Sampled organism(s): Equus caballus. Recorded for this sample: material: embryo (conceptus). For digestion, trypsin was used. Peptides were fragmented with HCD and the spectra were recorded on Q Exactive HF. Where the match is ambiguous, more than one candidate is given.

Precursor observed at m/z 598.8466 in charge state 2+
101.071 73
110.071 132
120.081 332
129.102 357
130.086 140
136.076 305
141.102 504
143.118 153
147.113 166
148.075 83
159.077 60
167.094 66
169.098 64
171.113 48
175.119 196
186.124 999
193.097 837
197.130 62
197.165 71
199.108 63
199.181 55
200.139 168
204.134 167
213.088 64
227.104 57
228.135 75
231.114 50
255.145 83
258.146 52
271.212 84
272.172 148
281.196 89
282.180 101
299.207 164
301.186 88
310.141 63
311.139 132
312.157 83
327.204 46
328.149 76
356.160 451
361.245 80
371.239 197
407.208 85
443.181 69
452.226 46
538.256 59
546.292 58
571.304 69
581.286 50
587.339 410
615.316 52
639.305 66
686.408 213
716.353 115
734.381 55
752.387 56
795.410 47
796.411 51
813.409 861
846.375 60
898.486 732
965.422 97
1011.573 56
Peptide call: (cam)-KLPDVPETLK (likely, 75%) or K(cam)LPDVPETLK (long shot, 15%)
Positional isomers that this scan does not fully resolve.
Source protein: Large ribosomal subunit protein uL30 (RPL7, A0A3Q2IA43)
Taxon: Equus caballus
Neutral mass: 1195.679 Da
Annotation for the first candidate: 129.10 is y1-18, 130.09 is y1-17, 147.11 is y1, 186.12 is b1, 271.21 is a2, 281.20 is b2-18, 282.18 is b2-17, 299.21 is b2, 310.14 is internal PET-18, 312.16 is internal PDV, 328.15 is internal PET, 361.25 is y3, 587.34 is y5, 686.41 is y6, 898.49 is y8, 1011.57 is y9